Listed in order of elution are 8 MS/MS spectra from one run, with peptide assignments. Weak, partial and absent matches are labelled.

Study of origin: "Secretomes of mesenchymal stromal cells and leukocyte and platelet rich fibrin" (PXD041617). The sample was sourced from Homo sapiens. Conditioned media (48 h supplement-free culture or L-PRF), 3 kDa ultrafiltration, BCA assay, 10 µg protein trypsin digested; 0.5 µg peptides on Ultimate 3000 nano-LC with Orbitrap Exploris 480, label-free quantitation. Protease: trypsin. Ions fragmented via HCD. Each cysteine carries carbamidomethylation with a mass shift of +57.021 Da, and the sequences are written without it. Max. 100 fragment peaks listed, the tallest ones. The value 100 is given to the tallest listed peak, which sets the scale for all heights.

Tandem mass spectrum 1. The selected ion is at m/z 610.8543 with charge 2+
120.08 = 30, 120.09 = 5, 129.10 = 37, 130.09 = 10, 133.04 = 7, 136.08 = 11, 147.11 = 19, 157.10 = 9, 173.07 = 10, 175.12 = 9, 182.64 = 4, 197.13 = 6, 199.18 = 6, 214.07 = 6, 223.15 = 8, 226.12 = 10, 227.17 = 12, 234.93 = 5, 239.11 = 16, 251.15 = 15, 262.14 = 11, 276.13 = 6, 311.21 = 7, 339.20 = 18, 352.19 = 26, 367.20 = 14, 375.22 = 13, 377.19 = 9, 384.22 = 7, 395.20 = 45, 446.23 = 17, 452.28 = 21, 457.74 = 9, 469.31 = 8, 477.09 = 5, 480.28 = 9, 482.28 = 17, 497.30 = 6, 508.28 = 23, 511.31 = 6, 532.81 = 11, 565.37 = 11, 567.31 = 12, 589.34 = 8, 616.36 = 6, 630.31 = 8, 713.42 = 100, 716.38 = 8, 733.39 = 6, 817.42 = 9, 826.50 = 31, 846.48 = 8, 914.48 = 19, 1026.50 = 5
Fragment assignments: y1 +K at 147.11, y2 +D at 262.14, y3 +L at 375.22, y6 +GAL at 616.36, y7 +P at 713.42, y8 +L at 826.50, y9^2+ +H at 482.28, y10^2+ +T at 532.81, b1 +(+43.01)-I at 157.10, b3 +TH at 395.20, b4 +L at 508.28, b7 +PGA at 733.39, b7^2+ at 367.20, b8 +L at 846.48, b9^2+ +L at 480.28, y1-17 at 130.09, b3-18 at 377.19, a1 at 129.10, int LL-28 at 199.18, int HL-28 at 223.15, int PGA at 226.12, int LL at 227.17, int TH at 239.11, int HL at 251.15, int LPGA at 339.20, int PGALL at 452.28, int PGALLD at 567.31
Rank 1: (+43.01)-ITHLPGALLDK (prob. 0.85)
Theoretical neutral mass: 1219.6925 Da
Precursor mass error: +1.3 ppm
Matched intensity: 66%
Backbone bonds with an ion: 9 of 10
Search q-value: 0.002
Protein: Platelet glycoprotein V (GP5, P40197)
Protein's organism: Homo sapiens
Precursor neutral mass: 1219.694 Da

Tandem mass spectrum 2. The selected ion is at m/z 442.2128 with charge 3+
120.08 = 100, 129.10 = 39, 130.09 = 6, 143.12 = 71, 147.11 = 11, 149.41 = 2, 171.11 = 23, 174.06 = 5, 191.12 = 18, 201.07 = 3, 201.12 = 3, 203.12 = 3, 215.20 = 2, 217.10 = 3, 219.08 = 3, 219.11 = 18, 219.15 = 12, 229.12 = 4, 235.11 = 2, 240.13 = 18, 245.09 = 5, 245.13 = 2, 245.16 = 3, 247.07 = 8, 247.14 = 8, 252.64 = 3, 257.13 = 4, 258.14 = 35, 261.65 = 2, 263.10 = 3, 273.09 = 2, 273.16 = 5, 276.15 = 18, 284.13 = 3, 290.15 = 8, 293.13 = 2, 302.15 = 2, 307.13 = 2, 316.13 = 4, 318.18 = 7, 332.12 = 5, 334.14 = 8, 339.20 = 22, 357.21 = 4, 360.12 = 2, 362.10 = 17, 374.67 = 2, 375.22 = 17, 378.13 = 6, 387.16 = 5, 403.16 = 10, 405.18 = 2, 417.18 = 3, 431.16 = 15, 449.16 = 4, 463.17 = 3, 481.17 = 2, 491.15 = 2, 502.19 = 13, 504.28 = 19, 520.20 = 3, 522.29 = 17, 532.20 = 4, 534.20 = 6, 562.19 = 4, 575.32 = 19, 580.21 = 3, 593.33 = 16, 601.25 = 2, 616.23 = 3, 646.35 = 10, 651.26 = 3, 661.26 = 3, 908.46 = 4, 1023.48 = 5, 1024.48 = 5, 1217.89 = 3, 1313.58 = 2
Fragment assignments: -
Rank 1: no confident match
Precursor neutral mass: 1323.617 Da

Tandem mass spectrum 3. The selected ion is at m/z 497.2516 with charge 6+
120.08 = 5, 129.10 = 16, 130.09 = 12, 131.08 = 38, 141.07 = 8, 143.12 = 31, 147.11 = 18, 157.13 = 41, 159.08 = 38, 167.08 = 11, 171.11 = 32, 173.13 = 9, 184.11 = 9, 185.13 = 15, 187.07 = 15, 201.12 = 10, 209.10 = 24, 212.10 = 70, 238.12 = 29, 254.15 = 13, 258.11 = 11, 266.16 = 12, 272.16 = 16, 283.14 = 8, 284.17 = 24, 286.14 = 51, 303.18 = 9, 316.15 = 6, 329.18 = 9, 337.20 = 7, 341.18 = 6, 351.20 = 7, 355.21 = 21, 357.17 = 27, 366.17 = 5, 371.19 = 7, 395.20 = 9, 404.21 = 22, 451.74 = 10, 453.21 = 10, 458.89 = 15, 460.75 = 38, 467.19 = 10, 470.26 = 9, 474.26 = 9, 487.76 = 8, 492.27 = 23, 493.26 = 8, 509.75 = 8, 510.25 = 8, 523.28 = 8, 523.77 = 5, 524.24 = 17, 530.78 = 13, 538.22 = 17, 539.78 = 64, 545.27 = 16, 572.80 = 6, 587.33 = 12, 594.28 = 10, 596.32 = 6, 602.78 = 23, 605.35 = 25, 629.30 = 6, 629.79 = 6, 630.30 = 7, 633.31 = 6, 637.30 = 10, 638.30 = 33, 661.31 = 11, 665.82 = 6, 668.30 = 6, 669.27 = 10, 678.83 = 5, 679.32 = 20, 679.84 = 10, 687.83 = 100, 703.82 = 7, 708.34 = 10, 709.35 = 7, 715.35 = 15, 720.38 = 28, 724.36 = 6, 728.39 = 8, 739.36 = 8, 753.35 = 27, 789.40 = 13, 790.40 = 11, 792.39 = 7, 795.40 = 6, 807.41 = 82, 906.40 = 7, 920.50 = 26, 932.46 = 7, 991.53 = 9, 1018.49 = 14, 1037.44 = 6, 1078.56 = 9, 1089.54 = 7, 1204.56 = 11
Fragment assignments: y1 +K at 147.11, y2 +H at 284.17, y3 +A at 355.21, y4 +H at 492.27, y5 +L at 605.35, y5^2+ at 303.18, y6 +D at 720.38, y7 +S at 807.41, y7^2+ at 404.21, y8 +L at 920.50, y8^2+ at 460.75, y9 +A at 991.53, y10 +S at 1078.56, y10^2+ at 539.78, y11^2+ +L at 596.32, b2 +VA at 171.11, b3 +D at 286.14, b4 +A at 357.17, b5 +L at 470.26, b14^2+ at 687.83, b15^2+ +M at 753.35, y1-18 at 129.10, y1-17 at 130.09, y2-18 at 266.16, y3-18 at 337.20, y4-18 at 474.26, y7-18 at 789.40, y7-18^2+ at 395.20, y8-18^2+ at 451.74, y9-17^2+ at 487.76, y10-18^2+ at 530.78, y14-18^2+ at 728.39, y19-17^2+ at 1018.49, b8-17 at 739.36, b11-18^2+ at 523.28, b11-17^2+ at 523.77, b14-18^2+ at 678.83, b14-17^2+ at 679.32, a2 at 143.12, a4 at 329.18, int SA-28 at 131.08, int SA-18 at 141.07, int AL-28 at 157.13, int SA at 159.08, int LS-28 at 173.13, int PN-28 at 184.11, int AL at 185.13, int AD at 187.07, int LS at 201.12, int AH at 209.10, int PN at 212.10, int ALS-18 at 254.15, int ADA at 258.11, int ALS at 272.16, int PNA at 283.14, int LSD at 316.15, int DLH at 366.17, int ADAL at 371.19, int SDLH at 453.21
Rank 1: VADALTNAVAHVD(-18.01)DMPNALSALSDLHAHK (prob. 0.35) / VADALTNAVAHVDD(-18.01)MPNALSALSDLHAHK (prob. 0.35) / VADALT(-18.01)NAVAHVDDMPNALSALSDLHAHK (prob. 0.10)
Precursor neutral mass: 2977.466 Da

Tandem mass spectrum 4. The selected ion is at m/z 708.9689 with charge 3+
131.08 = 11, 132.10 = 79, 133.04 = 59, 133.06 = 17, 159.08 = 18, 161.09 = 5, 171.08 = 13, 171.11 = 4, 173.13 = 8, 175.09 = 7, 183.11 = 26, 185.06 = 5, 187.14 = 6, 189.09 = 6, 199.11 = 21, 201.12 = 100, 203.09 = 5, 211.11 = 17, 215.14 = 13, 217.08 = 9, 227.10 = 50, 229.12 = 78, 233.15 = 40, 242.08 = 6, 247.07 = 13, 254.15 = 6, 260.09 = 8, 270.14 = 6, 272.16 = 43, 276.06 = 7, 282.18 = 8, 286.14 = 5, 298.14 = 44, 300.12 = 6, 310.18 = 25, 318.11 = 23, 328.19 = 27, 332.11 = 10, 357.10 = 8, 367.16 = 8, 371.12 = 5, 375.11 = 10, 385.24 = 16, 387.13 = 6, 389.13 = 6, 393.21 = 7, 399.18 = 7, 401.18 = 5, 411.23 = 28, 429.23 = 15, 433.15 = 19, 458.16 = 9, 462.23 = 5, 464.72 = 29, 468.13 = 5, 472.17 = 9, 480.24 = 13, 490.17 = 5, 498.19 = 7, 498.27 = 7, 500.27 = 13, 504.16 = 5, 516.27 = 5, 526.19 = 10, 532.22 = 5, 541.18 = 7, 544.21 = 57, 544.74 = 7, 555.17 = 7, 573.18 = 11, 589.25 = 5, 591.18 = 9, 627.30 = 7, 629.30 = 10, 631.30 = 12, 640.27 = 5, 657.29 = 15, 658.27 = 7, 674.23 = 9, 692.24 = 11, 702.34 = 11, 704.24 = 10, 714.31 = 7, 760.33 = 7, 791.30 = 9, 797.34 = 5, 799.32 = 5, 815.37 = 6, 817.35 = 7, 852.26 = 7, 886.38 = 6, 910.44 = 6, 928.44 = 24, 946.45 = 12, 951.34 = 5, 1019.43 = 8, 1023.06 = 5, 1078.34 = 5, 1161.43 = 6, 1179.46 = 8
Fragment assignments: y1 +L at 132.10, y2 +T at 233.15, y9 at 946.45, b2 +EV at 229.12, b3 +V at 328.19, b4 +T at 429.23, b5 +S at 516.27, b7 +ED at 760.33, y2-18 at 215.14, y3-18 at 272.16, y4-18 at 385.24, y5-18 at 500.27, y6-18 at 631.30, y7-18 at 702.34, y9-18 at 928.44, b2-18 at 211.11, b3-18 at 310.18, b4-18 at 411.23, b6-18 at 627.30, b9-18 at 886.38, b11-18 at 1161.43, a2 at 201.12, int GT-28 at 131.08, int GT at 159.08, int TS-28 at 161.09, int TS-18 at 171.08, int LG at 171.11, int TS at 189.09, int PE-28 at 199.11, int SE at 217.08, int PE at 227.10, int DGS-18 at 242.08, int MD at 247.07, int DGS at 260.09, int DC at 276.06, int DLG at 286.14, int PEA at 298.14, int AMD at 318.11, int SED at 332.11, int DGSD at 375.11, int CPE at 387.13, int SEDG at 389.13, int TSED at 433.15, int PEAMD at 544.21, int PEAMDL at 657.29, imm. C(cam) at 133.04
Rank 1: EVVTSEDGSDCPEAMDLGTL (prob. 0.99)
Theoretical neutral mass: 2123.8875 Da
Precursor mass error: -1.2 ppm
Matched intensity: 70%
Backbone bonds with an ion: 8 of 19
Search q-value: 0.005
Protein: Fibrinogen alpha chain (FGA, P02671)
Protein's organism: Homo sapiens
Precursor neutral mass: 2123.885 Da
Termini: one end was not made by the enzyme

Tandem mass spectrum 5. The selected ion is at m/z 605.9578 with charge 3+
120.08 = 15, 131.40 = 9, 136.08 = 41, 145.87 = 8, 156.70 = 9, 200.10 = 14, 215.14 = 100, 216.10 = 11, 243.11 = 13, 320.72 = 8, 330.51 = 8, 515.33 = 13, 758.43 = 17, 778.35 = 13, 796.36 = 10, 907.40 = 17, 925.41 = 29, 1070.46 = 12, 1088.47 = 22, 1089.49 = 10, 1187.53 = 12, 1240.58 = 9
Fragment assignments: y2 +PV at 215.14, b7 at 796.36, b8 +E at 925.41, b9 +Y at 1088.47, b10 +V at 1187.53, b7-18 at 778.35, b8-18 at 907.40, b9-18 at 1070.46, int AQ at 200.10, int NT at 216.10, int QN at 243.11, imm. Y at 136.08
Rank 1: EALDHMVEYVAQNTPV (prob. 0.90)
Theoretical neutral mass: 1814.8509 Da
Precursor mass error: +0.4 ppm
Matched intensity: 73%
Backbone bonds with an ion: 5 of 15
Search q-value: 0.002
Protein: Perilipin-3 (PLIN3, O60664)
Protein's organism: Homo sapiens
Precursor neutral mass: 1814.852 Da
Termini: one end was not made by the enzyme

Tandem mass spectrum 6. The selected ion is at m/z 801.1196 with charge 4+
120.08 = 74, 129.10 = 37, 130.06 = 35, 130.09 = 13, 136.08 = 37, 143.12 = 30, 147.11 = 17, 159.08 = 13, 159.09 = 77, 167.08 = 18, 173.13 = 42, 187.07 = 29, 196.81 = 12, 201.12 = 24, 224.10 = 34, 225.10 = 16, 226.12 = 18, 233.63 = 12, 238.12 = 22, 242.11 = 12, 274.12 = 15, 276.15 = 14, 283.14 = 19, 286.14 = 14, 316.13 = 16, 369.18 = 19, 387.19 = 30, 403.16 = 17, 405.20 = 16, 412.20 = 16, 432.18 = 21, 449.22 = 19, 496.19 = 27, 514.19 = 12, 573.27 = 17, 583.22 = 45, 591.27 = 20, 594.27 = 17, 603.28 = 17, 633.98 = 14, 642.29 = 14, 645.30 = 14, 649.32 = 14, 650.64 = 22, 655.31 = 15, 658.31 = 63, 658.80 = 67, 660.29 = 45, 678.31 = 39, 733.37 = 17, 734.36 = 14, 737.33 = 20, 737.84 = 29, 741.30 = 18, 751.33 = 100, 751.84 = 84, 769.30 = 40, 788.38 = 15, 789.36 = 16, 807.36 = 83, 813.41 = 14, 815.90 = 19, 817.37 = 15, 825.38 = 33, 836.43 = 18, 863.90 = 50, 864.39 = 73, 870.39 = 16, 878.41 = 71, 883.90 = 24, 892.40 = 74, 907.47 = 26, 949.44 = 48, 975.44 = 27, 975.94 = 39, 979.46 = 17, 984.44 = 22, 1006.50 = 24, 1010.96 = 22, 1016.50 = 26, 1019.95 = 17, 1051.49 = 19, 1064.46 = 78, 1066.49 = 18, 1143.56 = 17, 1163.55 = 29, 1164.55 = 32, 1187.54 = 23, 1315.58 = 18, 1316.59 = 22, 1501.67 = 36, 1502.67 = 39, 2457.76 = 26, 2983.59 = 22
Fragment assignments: -
Rank 1: not identified
Precursor neutral mass: 3200.449 Da

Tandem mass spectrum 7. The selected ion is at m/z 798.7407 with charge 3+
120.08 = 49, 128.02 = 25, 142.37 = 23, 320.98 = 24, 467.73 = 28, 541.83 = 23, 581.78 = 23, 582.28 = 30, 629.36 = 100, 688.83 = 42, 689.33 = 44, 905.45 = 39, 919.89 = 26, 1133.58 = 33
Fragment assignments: -
Rank 1: unidentified
Precursor neutral mass: 2393.200 Da

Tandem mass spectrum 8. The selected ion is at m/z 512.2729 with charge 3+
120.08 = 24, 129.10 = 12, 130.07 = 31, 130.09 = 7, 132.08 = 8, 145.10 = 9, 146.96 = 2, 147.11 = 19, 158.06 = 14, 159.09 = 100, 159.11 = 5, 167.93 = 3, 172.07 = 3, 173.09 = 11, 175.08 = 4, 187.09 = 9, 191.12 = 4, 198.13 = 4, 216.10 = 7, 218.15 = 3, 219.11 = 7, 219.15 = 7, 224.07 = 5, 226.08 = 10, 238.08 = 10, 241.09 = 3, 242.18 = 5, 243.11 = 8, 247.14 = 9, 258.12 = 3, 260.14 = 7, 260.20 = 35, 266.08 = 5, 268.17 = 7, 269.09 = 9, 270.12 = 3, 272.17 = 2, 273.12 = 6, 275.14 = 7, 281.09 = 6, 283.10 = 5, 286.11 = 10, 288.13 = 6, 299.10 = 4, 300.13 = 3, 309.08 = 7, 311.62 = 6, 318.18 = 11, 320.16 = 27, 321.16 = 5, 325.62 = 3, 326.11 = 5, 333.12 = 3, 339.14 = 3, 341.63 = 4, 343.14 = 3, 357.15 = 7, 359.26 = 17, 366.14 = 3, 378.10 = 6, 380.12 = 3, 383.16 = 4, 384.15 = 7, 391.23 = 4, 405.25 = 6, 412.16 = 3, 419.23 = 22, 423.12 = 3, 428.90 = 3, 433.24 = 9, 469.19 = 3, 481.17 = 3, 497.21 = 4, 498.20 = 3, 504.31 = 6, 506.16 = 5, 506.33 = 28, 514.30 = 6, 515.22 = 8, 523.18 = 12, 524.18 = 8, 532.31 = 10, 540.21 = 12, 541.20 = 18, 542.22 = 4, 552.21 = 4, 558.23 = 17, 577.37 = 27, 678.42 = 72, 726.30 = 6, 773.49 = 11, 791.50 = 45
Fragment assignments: y1 +K at 147.11, y2 +L at 260.20, y3 +V at 359.26, y4 +F at 506.33, y5 +A at 577.37, y6 +T at 678.42, y7 +L at 791.50, b1 +(+43.01)-N at 158.06, b2 +Q at 286.11, b3 +G at 343.14, b5 +NT at 558.23, y1-18 at 129.10, y1-17 at 130.09, y2-18 at 242.18, y7-18 at 773.49, b2-17 at 269.09, b3-17 at 326.11, b5-17 at 541.20, b6-18 at 726.30, a2 at 258.12, int TA-28 at 145.10, int GN at 172.07, int TA at 173.09, int AF-28 at 191.12, int NT at 216.10, int AF at 219.11, int FV-28 at 219.15, int FV at 247.14, int TW-28 at 260.14, int TW-18 at 270.12, int GNT at 273.12, int TW at 288.13, int QGN at 300.13, int AFV at 318.18, int TAFV at 419.23, int LTAF at 433.24, imm. F at 120.08, imm. W at 159.09
Rank 1: (+43.01)-NQGNTWLTAFVLK (prob. 0.90)
Theoretical neutral mass: 1533.7940 Da
Precursor mass error: +1.9 ppm
Matched intensity: 64%
Backbone bonds with an ion: 11 of 12
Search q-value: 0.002
Precursor neutral mass: 1533.797 Da